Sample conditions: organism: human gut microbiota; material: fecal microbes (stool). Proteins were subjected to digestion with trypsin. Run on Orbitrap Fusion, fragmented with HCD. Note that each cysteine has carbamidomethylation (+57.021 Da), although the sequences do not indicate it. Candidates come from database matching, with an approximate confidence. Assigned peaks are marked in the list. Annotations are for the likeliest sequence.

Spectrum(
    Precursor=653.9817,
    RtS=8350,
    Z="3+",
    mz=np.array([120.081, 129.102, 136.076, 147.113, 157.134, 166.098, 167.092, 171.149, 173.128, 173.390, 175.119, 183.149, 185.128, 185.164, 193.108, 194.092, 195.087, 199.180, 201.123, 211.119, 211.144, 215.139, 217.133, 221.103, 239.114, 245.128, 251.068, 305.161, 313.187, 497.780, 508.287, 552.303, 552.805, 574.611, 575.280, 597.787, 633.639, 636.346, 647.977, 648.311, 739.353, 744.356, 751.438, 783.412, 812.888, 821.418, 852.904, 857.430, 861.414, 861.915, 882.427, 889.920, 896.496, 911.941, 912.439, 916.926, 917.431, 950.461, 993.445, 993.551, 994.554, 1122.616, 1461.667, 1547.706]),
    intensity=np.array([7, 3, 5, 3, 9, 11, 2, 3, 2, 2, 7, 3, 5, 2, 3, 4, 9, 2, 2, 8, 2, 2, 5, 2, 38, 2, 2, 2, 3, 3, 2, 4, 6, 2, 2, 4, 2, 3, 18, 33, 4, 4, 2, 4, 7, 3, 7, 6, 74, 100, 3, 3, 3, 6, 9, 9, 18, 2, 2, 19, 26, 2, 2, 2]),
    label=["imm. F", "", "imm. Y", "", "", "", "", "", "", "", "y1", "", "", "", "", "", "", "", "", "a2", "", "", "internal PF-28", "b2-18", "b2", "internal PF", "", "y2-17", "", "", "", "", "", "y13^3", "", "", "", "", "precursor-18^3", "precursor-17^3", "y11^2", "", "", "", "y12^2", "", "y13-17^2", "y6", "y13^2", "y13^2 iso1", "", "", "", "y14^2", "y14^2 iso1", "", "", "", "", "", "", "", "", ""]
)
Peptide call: HTPFFN(-nh3)GYRPQFYFR - doubtful
Measured neutral mass: 1958.923 Da